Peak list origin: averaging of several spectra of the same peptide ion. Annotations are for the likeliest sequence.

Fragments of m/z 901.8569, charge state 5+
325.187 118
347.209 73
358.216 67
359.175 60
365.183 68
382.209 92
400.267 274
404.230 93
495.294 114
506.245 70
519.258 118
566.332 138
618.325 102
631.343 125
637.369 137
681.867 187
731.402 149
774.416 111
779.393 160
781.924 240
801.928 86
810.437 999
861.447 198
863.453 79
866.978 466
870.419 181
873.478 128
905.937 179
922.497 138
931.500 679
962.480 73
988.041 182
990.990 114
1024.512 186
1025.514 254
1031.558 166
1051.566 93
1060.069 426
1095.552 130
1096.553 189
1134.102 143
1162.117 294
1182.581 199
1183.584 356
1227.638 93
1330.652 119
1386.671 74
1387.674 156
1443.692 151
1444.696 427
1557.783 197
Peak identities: 810.437: y15 2+; 931.500: y17 2+; 866.978: y16 2+; 1060.069: y20 2+; 1162.117: y22 2+; 400.267: y3; 781.924: y14 2+; 861.447: y25 3+; 681.867: y12 2+; 988.041: y18 2+; 870.419: b17 2+; 905.937: b18 2+; 1031.558: y19 2+; 731.402: y13 2+; 922.497: b10; 566.332: b6; 637.369: b7; 631.343: y11 2+; 325.187: b3; 990.990: b20 2+; 495.294: b5; 1227.638: y23 2+; 382.209: b4; 801.928: y15-NH3 2+; 962.480: b19 2+; 365.183: b4-NH3
Call: NPLGLAAGLDKDGEC[+57.0215]IDALGAMGFGSIEIGTVTPRPQPGNDKPR [near certain]
Modified residues: carbamidomethylation on C15
Formula: C193H314N56O64S2
Monoisotopic mass: 4504.2479 Da
Explained intensity: 61%
Cleavages seen: 23 of 43
Species: Escherichia coli
Order taken from the database: N1-L3, G8-D10, K11-D17, G23-F24, P34-D41, K42-R44

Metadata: The origin of the sample is Escherichia coli. Method used for fragmentation: HCD.